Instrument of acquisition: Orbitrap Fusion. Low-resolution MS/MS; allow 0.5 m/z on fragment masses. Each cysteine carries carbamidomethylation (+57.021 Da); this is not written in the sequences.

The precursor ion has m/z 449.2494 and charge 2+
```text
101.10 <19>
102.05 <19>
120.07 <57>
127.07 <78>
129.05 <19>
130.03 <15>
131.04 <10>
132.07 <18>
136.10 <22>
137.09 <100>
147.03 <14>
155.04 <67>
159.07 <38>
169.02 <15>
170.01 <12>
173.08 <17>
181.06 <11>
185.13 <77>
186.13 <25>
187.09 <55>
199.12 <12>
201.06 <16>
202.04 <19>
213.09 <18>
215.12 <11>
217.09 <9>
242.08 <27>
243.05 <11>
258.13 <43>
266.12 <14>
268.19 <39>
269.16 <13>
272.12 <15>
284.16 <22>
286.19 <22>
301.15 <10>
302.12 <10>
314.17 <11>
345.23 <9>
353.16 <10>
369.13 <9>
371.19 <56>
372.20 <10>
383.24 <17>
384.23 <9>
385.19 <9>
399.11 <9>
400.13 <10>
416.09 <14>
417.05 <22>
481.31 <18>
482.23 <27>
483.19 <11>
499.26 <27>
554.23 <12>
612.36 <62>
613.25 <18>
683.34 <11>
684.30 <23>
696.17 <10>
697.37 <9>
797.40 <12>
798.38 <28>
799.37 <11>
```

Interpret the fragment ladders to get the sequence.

Neutral mass 896.484 Da (precursor m/z 449.2494, 2+).

y ions, from the C-terminus, starting at water plus a proton (19.018):
y? 155.04: +136.02 = an unresolved gap
y? 284.16: +129.12 = E
y? 499.26: +215.10 = a mass that would fit K/Q + S, or N + T
y? 612.36: +113.10 = L/I
y? 798.38: +186.02 = W
End of the y ladder to MH+: 99.11 = V

b series (read from the N-terminus; start 1.007, a proton):
b2 286.19: +285.18 = a mass that would fit E + R, or V + W
b3 399.11: +112.92 = L/I

That gives VWL{215.10}E{136.02}; these steps do not settle the rest. L = Leu or Ile.

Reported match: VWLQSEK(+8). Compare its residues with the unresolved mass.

215.10: QS, 215.091 by calculation
136.02: K(+8), 136.109 by calculation
The peptide's calculated mass is 896.485 Da.

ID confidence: high, 99%
Ions assigned: 155.04: y1 | 284.16: y2 | 499.26: y4 | 612.36: y5 | 798.38: y6 | 286.19: b2 | 399.11: b3 | 137.09: y1-H2O | 266.12: y2-H2O | 353.16: y3-H2O | 482.23: y4-NH3 | 268.19: b2-H2O | 258.13: a2 | 371.19: y3 or a3 | 159.07: immonium W | 483.19: y4-NH3 M+1 | 613.25: y5 M+1 | 799.37: y6 M+1